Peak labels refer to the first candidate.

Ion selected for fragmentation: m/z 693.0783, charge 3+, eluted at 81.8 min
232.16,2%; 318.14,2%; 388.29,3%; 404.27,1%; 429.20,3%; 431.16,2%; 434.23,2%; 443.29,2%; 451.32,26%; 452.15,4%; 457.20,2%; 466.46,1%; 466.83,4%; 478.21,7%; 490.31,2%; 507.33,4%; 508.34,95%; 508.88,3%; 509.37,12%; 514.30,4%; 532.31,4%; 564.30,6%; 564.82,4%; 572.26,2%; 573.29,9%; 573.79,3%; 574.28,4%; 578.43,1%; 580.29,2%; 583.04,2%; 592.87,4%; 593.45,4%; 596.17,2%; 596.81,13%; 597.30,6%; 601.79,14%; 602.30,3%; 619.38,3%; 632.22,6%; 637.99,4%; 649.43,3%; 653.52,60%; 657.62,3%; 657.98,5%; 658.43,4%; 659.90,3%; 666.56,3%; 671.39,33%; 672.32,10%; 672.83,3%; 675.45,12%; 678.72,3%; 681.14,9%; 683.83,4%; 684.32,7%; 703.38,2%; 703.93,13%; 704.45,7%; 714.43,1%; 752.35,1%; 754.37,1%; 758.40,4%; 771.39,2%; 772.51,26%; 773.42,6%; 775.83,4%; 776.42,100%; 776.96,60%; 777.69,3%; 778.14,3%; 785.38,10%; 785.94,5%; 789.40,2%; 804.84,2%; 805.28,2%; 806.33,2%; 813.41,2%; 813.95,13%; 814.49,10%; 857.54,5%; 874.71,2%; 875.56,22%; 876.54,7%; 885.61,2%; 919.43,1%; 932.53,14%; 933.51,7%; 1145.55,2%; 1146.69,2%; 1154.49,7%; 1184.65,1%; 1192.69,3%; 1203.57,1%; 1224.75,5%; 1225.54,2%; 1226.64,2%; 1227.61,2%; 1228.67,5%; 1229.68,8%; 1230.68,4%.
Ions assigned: y1 451.32, y2 508.34, y3 671.39, y4 772.51, y5 885.61, y7^2 573.29, y8^2 601.79, b4 675.45, b6 875.56, b7 932.53, b7^2 466.83, b9 1192.69, b9^2 596.81, b10^2 653.52, b11^2 703.93, b12^2 785.38, b13^2 813.95, b6-18 857.54, b5 or b12-18^2 776.42, y1 M+1 452.15, y3 M+1 672.32, y4 M+1 773.42, b6 M+1 876.54, b7 M+1 933.51
Putative peptide: (+304.21)-VVATTVGPYLTYGK(+304.21)
ID confidence: very strong, 99%
PTMs: a TMTpro tag on the N-terminus and a TMTpro tag on K14
Error: +0.7 ppm
Explained intensity: 62%
Bond coverage: 8 of 13
From protein: Putative membrane protein (KY5_7092c, A0A291QJW4)
Location: 91-104
Taxon: Streptomyces formicae
Measured neutral mass: 2076.213 Da
Stretches of unproven order: V1-T4, T5-V6, P8-Y9

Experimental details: Sampled organism(s): Streptomyces formicae. Conditions of this sample: material: whole-cell biomass; medium: SFM agar; time: 5 days growth. Protein cleavage by trypsin. Precursors were fragmented using CID; instrument: Orbitrap Eclipse. MS2 resolution: low (0.5 m/z tolerance).